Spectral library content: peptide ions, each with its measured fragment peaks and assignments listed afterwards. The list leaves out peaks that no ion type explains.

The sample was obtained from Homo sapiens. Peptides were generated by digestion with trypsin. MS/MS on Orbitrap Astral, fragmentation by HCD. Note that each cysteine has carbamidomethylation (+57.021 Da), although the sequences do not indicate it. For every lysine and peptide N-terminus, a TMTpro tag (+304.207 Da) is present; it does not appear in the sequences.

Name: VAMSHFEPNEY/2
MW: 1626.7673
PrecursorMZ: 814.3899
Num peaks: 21
110.071 999 imm(H)
120.081 230 imm(F)
182.080 475 y(1)+
212.102 644 int(PN)
244.094 363 int(NE)
293.114 243 y(2)-H2O+
323.138 232 int(EPN-H2O)
341.145 760 int(EPN)
404.282 673 b(1)+
406.722 554 b(5)-H2O++
415.727 775 b(5)++
475.321 394 b(2)+
489.265 378 b(6)++
505.191 321 y(4)-NH3+
522.221 486 y(4)+
553.783 209 b(7)++
606.364 586 b(3)+
675.378 581 b(4)-H2O+
693.395 628 b(4)+
802.456 228 a(5)+
830.450 679 b(5)+
Confidence: 99%